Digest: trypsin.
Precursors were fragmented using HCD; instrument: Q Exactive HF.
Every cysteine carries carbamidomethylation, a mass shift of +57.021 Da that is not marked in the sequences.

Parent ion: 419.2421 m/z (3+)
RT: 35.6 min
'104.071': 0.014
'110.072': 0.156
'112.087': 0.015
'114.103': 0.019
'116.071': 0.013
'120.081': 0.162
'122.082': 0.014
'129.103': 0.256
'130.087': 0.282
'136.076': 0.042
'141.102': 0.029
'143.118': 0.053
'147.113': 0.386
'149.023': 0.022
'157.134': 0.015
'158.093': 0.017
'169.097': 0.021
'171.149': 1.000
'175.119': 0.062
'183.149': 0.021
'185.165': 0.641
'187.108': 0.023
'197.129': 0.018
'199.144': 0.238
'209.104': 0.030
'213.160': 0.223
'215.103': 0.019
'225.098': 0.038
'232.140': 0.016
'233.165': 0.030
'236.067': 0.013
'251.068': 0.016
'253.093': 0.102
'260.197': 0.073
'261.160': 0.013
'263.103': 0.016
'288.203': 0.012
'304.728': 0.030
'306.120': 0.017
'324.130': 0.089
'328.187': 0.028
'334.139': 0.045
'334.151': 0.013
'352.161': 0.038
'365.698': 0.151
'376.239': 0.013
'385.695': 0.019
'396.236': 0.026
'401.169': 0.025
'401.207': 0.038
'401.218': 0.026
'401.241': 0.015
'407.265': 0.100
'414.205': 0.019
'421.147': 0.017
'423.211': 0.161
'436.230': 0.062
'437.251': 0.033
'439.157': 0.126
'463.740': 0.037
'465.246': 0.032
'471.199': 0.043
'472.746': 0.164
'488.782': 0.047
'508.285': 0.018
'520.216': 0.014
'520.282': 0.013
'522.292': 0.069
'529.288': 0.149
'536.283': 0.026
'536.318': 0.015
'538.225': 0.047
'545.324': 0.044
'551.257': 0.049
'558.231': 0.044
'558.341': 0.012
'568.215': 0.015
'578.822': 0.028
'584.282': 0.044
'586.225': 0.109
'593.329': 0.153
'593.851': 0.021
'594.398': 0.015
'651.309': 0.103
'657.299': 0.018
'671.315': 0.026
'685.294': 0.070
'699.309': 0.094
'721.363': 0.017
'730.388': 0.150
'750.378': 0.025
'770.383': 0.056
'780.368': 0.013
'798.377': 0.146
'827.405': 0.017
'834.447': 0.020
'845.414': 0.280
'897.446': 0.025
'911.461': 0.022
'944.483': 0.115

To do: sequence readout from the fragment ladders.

In neutral form, the 3+ precursor at m/z 419.2421 has a mass of 1254.704 Da.

y ions in order from the C-terminus, measured from water plus a proton (19.018):
y1 147.113: +128.095 = K
y2 260.197: +113.084 = L/I
y3 407.265: +147.068 = F
y4 522.292: +115.027 = D
y5 593.329: +71.037 = A
y6 730.388: +137.059 = H
y7 845.414: +115.026 = D
y8 944.483: +99.069 = V
Delta mass, final y ion to intact peptide (MH+): 311.23 = an unresolved gap

That gives [gap 311.23]VDHADFLK; these steps do not settle the rest. L = Leu or Ile.

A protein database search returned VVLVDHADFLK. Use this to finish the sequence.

- VVL: calculated 311.221, observed 311.23
Whole peptide: calculated 1254.697 Da, measured 1254.704.

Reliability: confident, 99%
Assigned peaks: 147.113 = y_1+; 260.197 = y_2+; 407.265 = y_3+; 522.292 = y_4+; 593.329 = y_5+; 730.388 = y_6+; 365.698 = y_6++; 845.414 = y_7+; 423.211 = y_7++; 944.483 = y_8+; 472.746 = y_8++; 529.288 = y_9++; 578.822 = y_10++; 199.144 = b_2+; 129.103 = y_1-H2O+; 130.087 = y_1-NH3+; 827.405 = y_7-H2O+; 414.205 = y_7-H2O++; 463.740 = y_8-H2O++; 520.282 = y_9-H2O++; 171.149 = a_2+; 185.165 = internal-VL-CO; 187.108 = internal-VD-CO; 209.104 = internal-HA; 213.160 = internal-VL; 215.103 = internal-VD; 225.098 = internal-DH-CO; 233.165 = internal-FL-CO; 253.093 = internal-DH; 261.160 = internal-FL; 263.103 = internal-DF; 324.130 = internal-DHA; 328.187 = internal-LVD; 334.139 = internal-ADF; 352.161 = internal-VDH; 439.157 = internal-DHAD; 465.246 = internal-LVDH; 471.199 = internal-HADF; 110.072 = Imm-H; 120.081 = Imm-F